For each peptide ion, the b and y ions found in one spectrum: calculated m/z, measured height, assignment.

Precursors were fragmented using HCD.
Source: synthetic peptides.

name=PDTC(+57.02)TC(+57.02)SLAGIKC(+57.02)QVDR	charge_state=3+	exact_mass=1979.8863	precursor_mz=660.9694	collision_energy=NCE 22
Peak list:
175.119 19 = y1, 213.087 43 = b2, 314.135 13 = b3
403.203 6 = y6(2+), 474.165 8 = b4, 488.256 8 = y8(2+)
523.774 8 = y9(2+), 623.832 6 = y11(2+), 677.304 13 = y5
703.848 18 = y12(2+), 754.371 30 = y13(2+), 805.398 12 = y6
834.387 30 = y14(2+), 884.911 100 = y15(2+), 903.895 16 = b16(2+)
942.424 53 = y16(2+), 975.504 7 = y8, 1063.418 5 = b10
1176.502 6 = b11
$$$$

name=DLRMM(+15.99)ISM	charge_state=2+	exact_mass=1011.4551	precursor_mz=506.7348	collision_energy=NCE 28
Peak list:
150.058 82 = y1, 229.118 6 = b2, 237.090 100 = y2
258.634 2 = b4(2+), 332.151 43 = b5(2+), 350.174 3 = y3
385.219 14 = b3, 388.693 6 = b6(2+), 432.209 53 = b7(2+)
516.260 14 = b4, 663.295 91 = b5, 776.379 81 = b6
784.351 8 = y6, 863.411 46 = b7
$$$$

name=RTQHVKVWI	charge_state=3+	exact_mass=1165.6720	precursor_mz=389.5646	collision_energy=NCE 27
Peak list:
132.102 79 = y1, 258.156 11 = b2, 262.140 40 = b4(2+)
311.675 12 = b5(2+), 318.181 15 = y2, 375.722 74 = b6(2+)
386.215 54 = b3, 391.240 7 = y6(2+), 417.250 8 = y3
425.256 100 = b7(2+), 518.296 40 = b8(2+), 523.274 59 = b4
545.345 14 = y4, 622.342 39 = b5, 644.413 10 = y5
750.437 19 = b6, 849.505 13 = b7
$$$$

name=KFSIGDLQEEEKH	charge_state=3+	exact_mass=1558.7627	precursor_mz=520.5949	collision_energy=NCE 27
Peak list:
156.077 56 = y1, 207.111 4 = y3(2+), 267.158 1 = b5(2+)
271.632 3 = y4(2+), 276.171 12 = b2, 284.172 16 = y2
324.671 5 = b6(2+), 336.153 9 = y5(2+), 363.203 5 = b3
381.213 8 = b7(2+), 400.183 13 = y6(2+), 413.214 13 = y3
445.243 4 = b8(2+), 456.725 34 = y7(2+), 476.287 12 = b4
509.764 3 = b9(2+), 514.238 7 = y8(2+), 533.308 6 = b5
542.257 30 = y4, 542.749 31 = y9(2+), 599.291 22 = y10(2+)
642.807 88 = y11(2+), 648.335 100 = b6, 671.299 68 = y5
716.341 95 = y12(2+), 761.419 35 = b7, 799.358 19 = y6
889.478 12 = b8, 912.442 6 = y7, 1018.520 3 = b9
1027.469 2 = y8, 1084.491 14 = y9, 1147.563 2 = b10
1197.575 2 = y10, 1276.606 4 = b11
$$$$

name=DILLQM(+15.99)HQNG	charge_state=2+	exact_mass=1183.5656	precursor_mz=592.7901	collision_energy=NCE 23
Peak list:
190.082 6 = y2, 229.118 95 = b2, 318.141 4 = y3
342.202 99 = b3, 365.650 3 = y6(2+), 422.193 17 = y7(2+)
455.200 16 = y4, 455.286 22 = b4, 478.735 100 = y8(2+)
498.253 3 = b8(2+), 535.277 4 = y9(2+), 555.274 15 = b9(2+)
602.235 32 = y5, 730.294 57 = y6, 843.378 71 = y7
956.462 48 = y8, 995.498 5 = b8
$$$$

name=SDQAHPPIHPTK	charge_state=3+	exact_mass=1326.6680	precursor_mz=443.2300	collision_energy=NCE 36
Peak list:
147.113 42 = y1, 203.066 28 = b2, 248.160 36 = y2
331.125 10 = b3, 345.213 79 = y3, 346.708 6 = y6(2+)
395.235 23 = y7(2+), 402.162 7 = b4, 463.764 6 = y8(2+)
482.272 11 = y4, 539.221 10 = b5, 692.409 32 = y6
789.462 100 = y7, 846.410 8 = b8
$$$$

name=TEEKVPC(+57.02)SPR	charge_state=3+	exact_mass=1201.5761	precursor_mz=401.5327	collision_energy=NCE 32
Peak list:
136.589 1 = y2(2+), 175.119 7 = y1, 231.098 9 = b2
260.121 1 = y4(2+), 272.172 6 = y2, 308.647 17 = y5(2+)
358.181 1 = y6(2+), 359.204 11 = y3, 360.140 1 = b3
422.229 2 = y7(2+), 486.750 1 = y8(2+), 488.235 1 = b4
519.234 14 = y4, 551.271 1 = y9(2+), 587.304 2 = b5
616.287 100 = y5, 715.356 15 = y6, 843.451 2 = y7
$$$$

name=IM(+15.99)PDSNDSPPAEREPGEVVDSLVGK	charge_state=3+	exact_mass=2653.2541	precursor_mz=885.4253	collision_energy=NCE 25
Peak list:
147.113 2 = y1, 204.134 4 = y2, 261.127 62 = b2
303.203 2 = y3, 416.287 1 = y4, 473.206 1 = b4
503.319 7 = y5, 550.303 1 = y11(2+), 560.238 1 = b5
618.346 2 = y6, 674.281 1 = b6, 692.875 1 = y13(2+)
717.414 1 = y7, 757.396 1 = y14(2+), 778.338 1 = b14(2+)
789.308 1 = b7, 816.483 1 = y8, 841.441 2 = y16(2+)
876.340 1 = b8, 889.968 13 = y17(2+), 933.484 12 = y18(2+)
990.997 3 = y19(2+), 1048.019 3 = y20(2+), 1091.535 8 = y21(2+)
1099.599 2 = y11, 1149.048 2 = y22(2+), 1197.575 100 = y23(2+)
1778.928 1 = y17
$$$$

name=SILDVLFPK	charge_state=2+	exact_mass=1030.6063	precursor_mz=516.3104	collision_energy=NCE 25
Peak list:
147.113 4 = y1, 201.123 46 = b2, 244.166 18 = y2
314.207 11 = b3, 391.234 12 = y3, 416.252 15 = y7(2+)
429.234 4 = b4, 504.318 13 = y4, 603.386 16 = y5
718.413 37 = y6, 831.497 100 = y7
$$$$

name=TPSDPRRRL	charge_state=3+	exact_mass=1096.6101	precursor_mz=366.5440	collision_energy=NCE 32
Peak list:
132.102 1 = y1, 199.108 4 = b2, 286.140 1 = b3
288.203 3 = y2, 300.706 1 = y4(2+), 349.233 100 = y5(2+)
401.167 8 = b4, 406.746 1 = y6(2+), 444.304 1 = y3
450.262 10 = y7(2+), 498.789 13 = y8(2+)
$$$$